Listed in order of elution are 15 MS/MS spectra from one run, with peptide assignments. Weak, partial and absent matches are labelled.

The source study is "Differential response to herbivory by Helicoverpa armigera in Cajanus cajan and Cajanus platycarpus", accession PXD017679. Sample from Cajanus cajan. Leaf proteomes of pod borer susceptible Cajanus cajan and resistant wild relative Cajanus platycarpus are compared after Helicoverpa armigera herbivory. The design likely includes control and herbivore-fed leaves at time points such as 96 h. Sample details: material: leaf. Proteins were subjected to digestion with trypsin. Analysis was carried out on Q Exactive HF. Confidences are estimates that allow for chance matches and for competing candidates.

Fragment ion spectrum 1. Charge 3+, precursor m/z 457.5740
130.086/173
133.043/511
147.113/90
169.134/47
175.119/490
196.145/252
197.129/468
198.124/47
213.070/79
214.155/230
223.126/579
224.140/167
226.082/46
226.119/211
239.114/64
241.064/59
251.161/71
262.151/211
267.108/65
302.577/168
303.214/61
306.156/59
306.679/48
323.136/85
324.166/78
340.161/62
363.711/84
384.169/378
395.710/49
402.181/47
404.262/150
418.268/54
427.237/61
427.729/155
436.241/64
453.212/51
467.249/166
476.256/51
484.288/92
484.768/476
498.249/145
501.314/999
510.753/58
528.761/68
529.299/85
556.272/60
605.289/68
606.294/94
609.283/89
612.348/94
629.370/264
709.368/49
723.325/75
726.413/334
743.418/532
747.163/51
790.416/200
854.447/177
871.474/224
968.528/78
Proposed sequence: QIC[+57.0215]PQNQPTKR as its M+1 isotope (99%)
From protein: peroxidase (KK1_022958, A0A151T0N8)
Ion assignments:
130.086/173 = ?
133.043/511 = immonium C(cam)
147.113/90 = ?
169.134/47 = ?
175.119/490 = y1
196.145/252 = ?
197.129/468 = ?
198.124/47 = internal PQ-CO
213.070/79 = ?
214.155/230 = a2
223.126/579 = ?
224.140/167 = b2-H2O
226.082/46 = ?
226.119/211 = internal PQ
239.114/64 = ?
241.064/59 = ?
251.161/71 = y4++
262.151/211 = ?
267.108/65 = ?
302.577/168 = ?
303.214/61 = y2
306.156/59 = ?
306.679/48 = y5-NH3++
323.136/85 = ?
324.166/78 = ?
340.161/62 = internal PQN
363.711/84 = ?
384.169/378 = b3-H2O
395.710/49 = ?
402.181/47 = b3
404.262/150 = y3
418.268/54 = ?
427.237/61 = y7-H2O++
427.729/155 = y7-NH3++
436.241/64 = y7++
453.212/51 = ?
467.249/166 = ?
476.256/51 = y8-NH3++
484.288/92 = y4-NH3
484.768/476 = y8++
498.249/145 = ?
501.314/999 = y4
510.753/58 = ?
528.761/68 = ?
529.299/85 = ?
556.272/60 = y9-NH3++
605.289/68 = ?
606.294/94 = ?
609.283/89 = b5-H2O
612.348/94 = y5-NH3
629.370/264 = y5
709.368/49 = ?
723.325/75 = b6-H2O
726.413/334 = ?
743.418/532 = y6
747.163/51 = ?
790.416/200 = ?
854.447/177 = y7-NH3
871.474/224 = y7
968.528/78 = y8

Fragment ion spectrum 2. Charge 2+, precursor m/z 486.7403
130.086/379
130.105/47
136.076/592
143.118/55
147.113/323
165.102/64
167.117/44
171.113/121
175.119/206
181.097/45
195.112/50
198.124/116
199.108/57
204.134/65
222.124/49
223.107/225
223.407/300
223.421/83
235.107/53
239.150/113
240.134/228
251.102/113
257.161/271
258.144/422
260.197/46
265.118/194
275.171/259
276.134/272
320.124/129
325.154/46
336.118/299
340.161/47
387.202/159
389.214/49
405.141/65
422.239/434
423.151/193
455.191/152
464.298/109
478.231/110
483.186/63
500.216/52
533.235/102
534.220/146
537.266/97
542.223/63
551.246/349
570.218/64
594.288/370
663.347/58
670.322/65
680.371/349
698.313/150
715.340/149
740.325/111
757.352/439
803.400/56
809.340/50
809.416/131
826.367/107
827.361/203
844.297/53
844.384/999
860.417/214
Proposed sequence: KSYGDFQK (90%)
From protein: transketolase (KK1_031309, A0A151RWZ7); Termini: one end was not made by the enzyme
Ion assignments:
130.086/379 = y1-NH3
130.105/47 = ?
136.076/592 = immonium Y
143.118/55 = ?
147.113/323 = y1
165.102/64 = ?
167.117/44 = ?
171.113/121 = ?
175.119/206 = ?
181.097/45 = ?
195.112/50 = ?
198.124/116 = b2-H2O
199.108/57 = b2-NH3
204.134/65 = ?
222.124/49 = ?
223.107/225 = internal SY-CO
223.407/300 = ?
223.421/83 = ?
235.107/53 = ?
239.150/113 = ?
240.134/228 = ?
251.102/113 = internal SY
257.161/271 = y2-H2O
258.144/422 = y2-NH3
260.197/46 = ?
265.118/194 = ?
275.171/259 = y2
276.134/272 = internal FQ
320.124/129 = internal GDF
325.154/46 = ?
336.118/299 = internal YGD
340.161/47 = ?
387.202/159 = ?
389.214/49 = ?
405.141/65 = ?
422.239/434 = y3
423.151/193 = internal SYGD
455.191/152 = ?
464.298/109 = ?
478.231/110 = prec-NH3++
483.186/63 = internal YGDF
500.216/52 = ?
533.235/102 = b5-H2O
534.220/146 = b5-NH3
537.266/97 = y4
542.223/63 = ?
551.246/349 = b5
570.218/64 = ?
594.288/370 = y5
663.347/58 = ?
670.322/65 = a6
680.371/349 = ?
698.313/150 = b6
715.340/149 = ?
740.325/111 = y6-NH3
757.352/439 = y6
803.400/56 = ?
809.340/50 = b7-NH3
809.416/131 = ?
826.367/107 = b7
827.361/203 = y7-NH3
844.297/53 = ?
844.384/999 = y7
860.417/214 = ?

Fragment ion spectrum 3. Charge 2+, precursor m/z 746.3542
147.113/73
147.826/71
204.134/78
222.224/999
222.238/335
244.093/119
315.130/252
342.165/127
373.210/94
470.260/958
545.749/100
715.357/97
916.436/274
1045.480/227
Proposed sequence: SSSALESNGSTPPEK as its M+1 isotope (90%)
From protein: ABC transporter D family member 2 (KK1_035301, A0A151RL95)
Ion assignments:
147.113/73 = y1
147.826/71 = ?
204.134/78 = ?
222.224/999 = ?
222.238/335 = ?
244.093/119 = b3-H2O
315.130/252 = b4-H2O
342.165/127 = ?
373.210/94 = y3
470.260/958 = y4
545.749/100 = ?
715.357/97 = y7
916.436/274 = y9
1045.480/227 = y10

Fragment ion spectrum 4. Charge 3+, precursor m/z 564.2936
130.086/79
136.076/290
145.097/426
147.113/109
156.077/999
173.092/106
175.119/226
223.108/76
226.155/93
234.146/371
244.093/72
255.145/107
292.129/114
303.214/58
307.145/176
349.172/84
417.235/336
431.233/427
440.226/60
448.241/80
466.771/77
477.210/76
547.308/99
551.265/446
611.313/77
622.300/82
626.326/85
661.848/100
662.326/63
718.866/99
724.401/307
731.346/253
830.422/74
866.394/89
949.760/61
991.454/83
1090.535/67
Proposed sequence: LGPKQEAHVYQANVH (99%)
From protein: Beta-galactosidase (KK1_024130, A0A151TL62); Termini: one end was not made by the enzyme
Ion assignments:
130.086/79 = ?
136.076/290 = immonium Y
145.097/426 = ?
147.113/109 = ?
156.077/999 = y1
173.092/106 = ?
175.119/226 = ?
223.108/76 = ?
226.155/93 = internal PK
234.146/371 = ?
244.093/72 = ?
255.145/107 = y2
292.129/114 = internal YQ
303.214/58 = ?
307.145/176 = ?
349.172/84 = ?
417.235/336 = ?
431.233/427 = b8++
440.226/60 = y4
448.241/80 = ?
466.771/77 = ?
477.210/76 = internal YQAN
547.308/99 = ?
551.265/446 = y5-NH3
611.313/77 = ?
622.300/82 = ?
626.326/85 = b11++
661.848/100 = b12++
662.326/63 = ?
718.866/99 = b13++
724.401/307 = b7
731.346/253 = y6
830.422/74 = y7
866.394/89 = ?
949.760/61 = ?
991.454/83 = ?
1090.535/67 = ?

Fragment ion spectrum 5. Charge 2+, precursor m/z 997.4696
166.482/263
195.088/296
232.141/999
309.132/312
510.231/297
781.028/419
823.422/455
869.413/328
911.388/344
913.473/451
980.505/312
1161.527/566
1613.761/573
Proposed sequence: GHNAPQQVHITQGDYDGR as its M+1 isotope (90%)
From protein: Purple acid phosphatase (KK1_003579, A0A151SR68)
Ion assignments:
166.482/263 = ?
195.088/296 = b2
232.141/999 = y2
309.132/312 = b3
510.231/297 = y4
781.028/419 = ?
823.422/455 = ?
869.413/328 = ?
911.388/344 = y8
913.473/451 = ?
980.505/312 = ?
1161.527/566 = y10
1613.761/573 = y14

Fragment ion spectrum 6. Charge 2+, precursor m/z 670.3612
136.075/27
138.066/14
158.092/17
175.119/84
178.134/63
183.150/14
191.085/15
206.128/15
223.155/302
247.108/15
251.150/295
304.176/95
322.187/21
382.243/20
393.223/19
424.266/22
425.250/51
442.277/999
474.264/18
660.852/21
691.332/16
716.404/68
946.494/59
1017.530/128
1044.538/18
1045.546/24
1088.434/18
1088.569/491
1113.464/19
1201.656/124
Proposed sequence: HLAATETVNNLR as its M+1 isotope (99%)
From protein: Guanine nucleotide-binding protein subunit beta-2 (KK1_007874, A0A151U7B8)
Ion assignments:
136.075/27 = ?
138.066/14 = ?
158.092/17 = y1-NH3
175.119/84 = y1
178.134/63 = ?
183.150/14 = ?
191.085/15 = ?
206.128/15 = ?
223.155/302 = a2
247.108/15 = ?
251.150/295 = b2
304.176/95 = b3-H2O
322.187/21 = b3
382.243/20 = ?
393.223/19 = b4
424.266/22 = ?
425.250/51 = ?
442.277/999 = ?
474.264/18 = ?
660.852/21 = prec-H2O++
691.332/16 = ?
716.404/68 = y6
946.494/59 = y8
1017.530/128 = y9
1044.538/18 = ?
1045.546/24 = ?
1088.434/18 = ?
1088.569/491 = y10
1113.464/19 = ?
1201.656/124 = y11

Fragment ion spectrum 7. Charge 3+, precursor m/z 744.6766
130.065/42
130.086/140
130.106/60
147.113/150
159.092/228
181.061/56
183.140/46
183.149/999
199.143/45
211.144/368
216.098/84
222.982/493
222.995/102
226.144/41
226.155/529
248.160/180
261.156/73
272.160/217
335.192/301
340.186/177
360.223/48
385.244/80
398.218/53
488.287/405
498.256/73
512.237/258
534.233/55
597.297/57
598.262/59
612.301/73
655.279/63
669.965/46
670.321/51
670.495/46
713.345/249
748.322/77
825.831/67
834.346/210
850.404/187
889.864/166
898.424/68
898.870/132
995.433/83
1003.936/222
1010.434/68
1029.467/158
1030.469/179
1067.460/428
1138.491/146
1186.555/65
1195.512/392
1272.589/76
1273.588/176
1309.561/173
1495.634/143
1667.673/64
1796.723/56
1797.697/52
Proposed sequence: PKPIEGDWNGAGC[+57.0215]HTNYSTK (99%)
From protein: Glutamine synthetase (KK1_005408, A0A151U0G8); Termini: one end was not made by the enzyme
Ion assignments:
130.065/42 = ?
130.086/140 = y1-NH3
130.106/60 = ?
147.113/150 = y1
159.092/228 = y3-H2O++
181.061/56 = ?
183.140/46 = ?
183.149/999 = internal PI-CO
199.143/45 = ?
211.144/368 = internal PI
216.098/84 = internal TN
222.982/493 = ?
222.995/102 = ?
226.144/41 = ?
226.155/529 = b2
248.160/180 = y2
261.156/73 = ?
272.160/217 = ?
335.192/301 = y3
340.186/177 = internal PIE
360.223/48 = ?
385.244/80 = ?
398.218/53 = ?
488.287/405 = ?
498.256/73 = y4
512.237/258 = internal PIEGD
534.233/55 = y9++
597.297/57 = ?
598.262/59 = y11++
612.301/73 = y5
655.279/63 = y12++
669.965/46 = ?
670.321/51 = ?
670.495/46 = ?
713.345/249 = y6
748.322/77 = y13++
825.831/67 = y15-NH3++
834.346/210 = y15++
850.404/187 = y7
889.864/166 = y16-H2O++
898.424/68 = ?
898.870/132 = y16++
995.433/83 = ?
1003.936/222 = y18++
1010.434/68 = y8
1029.467/158 = ?
1030.469/179 = ?
1067.460/428 = y9
1138.491/146 = y10
1186.555/65 = ?
1195.512/392 = y11
1272.589/76 = ?
1273.588/176 = ?
1309.561/173 = y12
1495.634/143 = y13
1667.673/64 = y15
1796.723/56 = y16
1797.697/52 = ?

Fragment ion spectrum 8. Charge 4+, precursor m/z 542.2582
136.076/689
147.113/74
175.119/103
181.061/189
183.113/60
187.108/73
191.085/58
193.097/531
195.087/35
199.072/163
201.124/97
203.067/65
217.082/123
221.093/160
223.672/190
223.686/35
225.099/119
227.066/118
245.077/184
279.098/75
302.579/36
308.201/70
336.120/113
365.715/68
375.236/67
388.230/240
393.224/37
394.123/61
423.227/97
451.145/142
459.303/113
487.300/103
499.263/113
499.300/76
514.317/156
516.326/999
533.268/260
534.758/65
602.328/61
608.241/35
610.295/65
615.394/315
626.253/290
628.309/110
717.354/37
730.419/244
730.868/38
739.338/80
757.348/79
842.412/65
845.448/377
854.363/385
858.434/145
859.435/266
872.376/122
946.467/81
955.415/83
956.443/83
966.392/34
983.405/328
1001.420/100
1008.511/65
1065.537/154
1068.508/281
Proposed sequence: EDENRLDEVGYDDVGGVRK as its M+1 isotope (99%)
Ion assignments:
136.076/689 = immonium Y
147.113/74 = y1
175.119/103 = ?
181.061/189 = ?
183.113/60 = ?
187.108/73 = ?
191.085/58 = ?
193.097/531 = internal GY-CO
195.087/35 = ?
199.072/163 = ?
201.124/97 = ?
203.067/65 = ?
217.082/123 = a2
221.093/160 = internal GY
223.672/190 = ?
223.686/35 = ?
225.099/119 = ?
227.066/118 = b2-H2O
245.077/184 = b2
279.098/75 = internal YD
302.579/36 = ?
308.201/70 = y6++
336.120/113 = internal GYD
365.715/68 = y7++
375.236/67 = ?
388.230/240 = ?
393.224/37 = ?
394.123/61 = internal YDD
423.227/97 = y8++
451.145/142 = internal GYDD
459.303/113 = y4
487.300/103 = ?
499.263/113 = internal NRLD
499.300/76 = y5-NH3
514.317/156 = ?
516.326/999 = y5
533.268/260 = y10++
534.758/65 = ?
602.328/61 = ?
608.241/35 = ?
610.295/65 = ?
615.394/315 = y6
626.253/290 = b5-H2O
628.309/110 = ?
717.354/37 = ?
730.419/244 = y7
730.868/38 = ?
739.338/80 = b6-H2O
757.348/79 = b6
842.412/65 = ?
845.448/377 = y8
854.363/385 = b7-H2O
858.434/145 = ?
859.435/266 = ?
872.376/122 = b7
946.467/81 = ?
955.415/83 = ?
956.443/83 = ?
966.392/34 = ?
983.405/328 = b8-H2O
1001.420/100 = b8
1008.511/65 = y9
1065.537/154 = y10
1068.508/281 = ?

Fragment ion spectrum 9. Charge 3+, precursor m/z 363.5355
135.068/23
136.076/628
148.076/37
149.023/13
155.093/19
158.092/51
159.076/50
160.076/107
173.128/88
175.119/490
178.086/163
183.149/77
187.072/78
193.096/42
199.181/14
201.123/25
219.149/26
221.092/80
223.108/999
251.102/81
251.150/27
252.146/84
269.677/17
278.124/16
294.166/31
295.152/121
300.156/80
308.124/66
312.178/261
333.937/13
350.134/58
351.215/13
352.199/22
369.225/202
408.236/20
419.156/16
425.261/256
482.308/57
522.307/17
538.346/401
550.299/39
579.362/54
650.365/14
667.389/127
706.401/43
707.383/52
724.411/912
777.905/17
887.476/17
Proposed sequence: ISYGELIHR as its M+1 isotope (99%)
From protein: 4-coumarate--CoA ligase-like 9 (KK1_038861, A0A151RB04)
Ion assignments:
135.068/23 = ?
136.076/628 = immonium Y
148.076/37 = ?
149.023/13 = ?
155.093/19 = ?
158.092/51 = y1-NH3
159.076/50 = internal GE-CO
160.076/107 = ?
173.128/88 = a2
175.119/490 = y1
178.086/163 = ?
183.149/77 = ?
187.072/78 = internal GE
193.096/42 = internal YG-CO
199.181/14 = ?
201.123/25 = b2
219.149/26 = ?
221.092/80 = internal YG
223.108/999 = internal SY-CO
251.102/81 = internal SY
251.150/27 = internal IH
252.146/84 = ?
269.677/17 = y4++
278.124/16 = ?
294.166/31 = y2-H2O
295.152/121 = y2-NH3
300.156/80 = internal GEL
308.124/66 = internal SYG
312.178/261 = y2
333.937/13 = ?
350.134/58 = internal YGE
351.215/13 = ?
352.199/22 = ?
369.225/202 = ?
408.236/20 = y3-NH3
419.156/16 = ?
425.261/256 = y3
482.308/57 = ?
522.307/17 = ?
538.346/401 = y4
550.299/39 = ?
579.362/54 = ?
650.365/14 = y5-NH3
667.389/127 = y5
706.401/43 = y6-H2O
707.383/52 = y6-NH3
724.411/912 = y6
777.905/17 = ?
887.476/17 = y7

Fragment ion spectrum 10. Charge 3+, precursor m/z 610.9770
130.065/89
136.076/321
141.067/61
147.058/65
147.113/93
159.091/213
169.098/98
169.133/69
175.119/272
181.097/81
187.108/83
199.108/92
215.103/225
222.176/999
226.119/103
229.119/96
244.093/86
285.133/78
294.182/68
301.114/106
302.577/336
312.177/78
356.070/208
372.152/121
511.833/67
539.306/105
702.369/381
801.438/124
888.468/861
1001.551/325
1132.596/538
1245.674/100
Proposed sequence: VN[+0.9840]AGQDIMISVYNIHR (90%)
From protein: Cytochrome P450 97B2 (KK1_035641, A0A151RK46)
Ion assignments:
130.065/89 = ?
136.076/321 = immonium Y
141.067/61 = ?
147.058/65 = ?
147.113/93 = ?
159.091/213 = ?
169.098/98 = ?
169.133/69 = ?
175.119/272 = y1
181.097/81 = ?
187.108/83 = a2
199.108/92 = ?
215.103/225 = b2
222.176/999 = ?
226.119/103 = ?
229.119/96 = internal DI
244.093/86 = internal QD
285.133/78 = ?
294.182/68 = ?
301.114/106 = internal GQD
302.577/336 = ?
312.177/78 = y2
356.070/208 = ?
372.152/121 = internal N[+0.9840]AGQ
511.833/67 = ?
539.306/105 = y4
702.369/381 = y5
801.438/124 = y6
888.468/861 = y7
1001.551/325 = y8
1132.596/538 = y9
1245.674/100 = y10

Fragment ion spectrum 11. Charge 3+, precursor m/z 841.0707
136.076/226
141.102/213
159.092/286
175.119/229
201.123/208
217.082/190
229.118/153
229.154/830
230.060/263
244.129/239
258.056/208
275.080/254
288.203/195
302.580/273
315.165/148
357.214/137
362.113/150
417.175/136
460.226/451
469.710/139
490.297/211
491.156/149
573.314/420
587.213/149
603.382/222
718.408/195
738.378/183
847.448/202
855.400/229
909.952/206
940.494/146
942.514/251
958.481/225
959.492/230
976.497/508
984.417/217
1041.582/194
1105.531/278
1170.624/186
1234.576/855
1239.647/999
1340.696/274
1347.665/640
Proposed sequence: unassigned

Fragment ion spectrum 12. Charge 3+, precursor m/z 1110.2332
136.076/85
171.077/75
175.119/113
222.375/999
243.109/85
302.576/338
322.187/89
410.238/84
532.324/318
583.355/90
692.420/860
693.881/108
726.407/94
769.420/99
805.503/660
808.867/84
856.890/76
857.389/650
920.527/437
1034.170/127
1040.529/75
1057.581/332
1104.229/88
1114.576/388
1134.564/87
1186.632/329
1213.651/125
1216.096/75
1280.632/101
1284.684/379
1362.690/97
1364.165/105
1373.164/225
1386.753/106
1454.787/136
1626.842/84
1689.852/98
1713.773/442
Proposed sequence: KVNQIADKYWDLYSSESLEHDLPGHLLR as its M+2 isotope (90%)
From protein: Phospholipase D (KK1_003054, A0A151SPP5)
Ion assignments:
136.076/85 = immonium Y
171.077/75 = ?
175.119/113 = y1
222.375/999 = ?
243.109/85 = ?
302.576/338 = ?
322.187/89 = ?
410.238/84 = ?
532.324/318 = ?
583.355/90 = b5
692.420/860 = y6
693.881/108 = y12++
726.407/94 = ?
769.420/99 = b7
805.503/660 = y7
808.867/84 = ?
856.890/76 = ?
857.389/650 = ?
920.527/437 = y8
1034.170/127 = ?
1040.529/75 = ?
1057.581/332 = y9
1104.229/88 = ?
1114.576/388 = ?
1134.564/87 = ?
1186.632/329 = y10
1213.651/125 = ?
1216.096/75 = ?
1280.632/101 = ?
1284.684/379 = ?
1362.690/97 = ?
1364.165/105 = y23-NH3++
1373.164/225 = ?
1386.753/106 = y12
1454.787/136 = ?
1626.842/84 = ?
1689.852/98 = y15
1713.773/442 = ?

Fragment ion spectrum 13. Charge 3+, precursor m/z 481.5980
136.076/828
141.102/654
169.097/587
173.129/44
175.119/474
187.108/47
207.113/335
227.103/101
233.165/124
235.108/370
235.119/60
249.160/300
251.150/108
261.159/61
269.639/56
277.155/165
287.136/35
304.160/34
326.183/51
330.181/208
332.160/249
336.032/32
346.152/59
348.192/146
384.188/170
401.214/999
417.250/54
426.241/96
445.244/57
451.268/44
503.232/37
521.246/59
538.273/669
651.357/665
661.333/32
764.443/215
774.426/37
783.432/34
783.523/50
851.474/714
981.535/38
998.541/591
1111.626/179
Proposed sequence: PAYLFSILHPER (99%)
From protein: Epoxide hydrolase 2 (KK1_024880, A0A151SEP2)
Ion assignments:
136.076/828 = immonium Y
141.102/654 = a2
169.097/587 = b2
173.129/44 = ?
175.119/474 = y1
187.108/47 = ?
207.113/335 = internal AY-CO
227.103/101 = internal PE
233.165/124 = internal LF-CO
235.108/370 = internal AY
235.119/60 = internal HP
249.160/300 = internal YL-CO
251.150/108 = internal LH
261.159/61 = internal LF
269.639/56 = y4++
277.155/165 = internal YL
287.136/35 = y2-NH3
304.160/34 = y2
326.183/51 = y5++
330.181/208 = ?
332.160/249 = b3
336.032/32 = ?
346.152/59 = ?
348.192/146 = internal AYL
384.188/170 = y3-NH3
401.214/999 = y3
417.250/54 = a4
426.241/96 = y7++
445.244/57 = b4
451.268/44 = internal SILH
503.232/37 = ?
521.246/59 = y4-NH3
538.273/669 = y4
651.357/665 = y5
661.333/32 = b6-H2O
764.443/215 = y6
774.426/37 = b7-H2O
783.432/34 = ?
783.523/50 = ?
851.474/714 = y7
981.535/38 = ?
998.541/591 = y8
1111.626/179 = y9

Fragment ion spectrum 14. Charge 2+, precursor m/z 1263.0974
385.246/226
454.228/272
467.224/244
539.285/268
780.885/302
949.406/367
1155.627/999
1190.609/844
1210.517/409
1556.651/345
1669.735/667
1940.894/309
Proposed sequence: EALNGVTAVISC[+57.0215]VGGFGSNSYMYK as its M+1 isotope (60%)
Ion assignments:
385.246/226 = internal TAVI
454.228/272 = ?
467.224/244 = b5-H2O
539.285/268 = ?
780.885/302 = ?
949.406/367 = y8
1155.627/999 = ?
1190.609/844 = ?
1210.517/409 = y11
1556.651/345 = y14
1669.735/667 = y15
1940.894/309 = y18

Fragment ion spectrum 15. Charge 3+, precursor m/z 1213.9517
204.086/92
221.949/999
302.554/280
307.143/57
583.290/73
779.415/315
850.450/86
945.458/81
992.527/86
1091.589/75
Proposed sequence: GEKPDLALVTC[+57.0215]DVDAVSAGSFTTNVVAAAPVLYC[+57.0215]K as its M+1 isotope (55%)
Ion assignments:
204.086/92 = ?
221.949/999 = ?
302.554/280 = ?
307.143/57 = y2
583.290/73 = y4
779.415/315 = y6
850.450/86 = y7
945.458/81 = ?
992.527/86 = y9
1091.589/75 = y10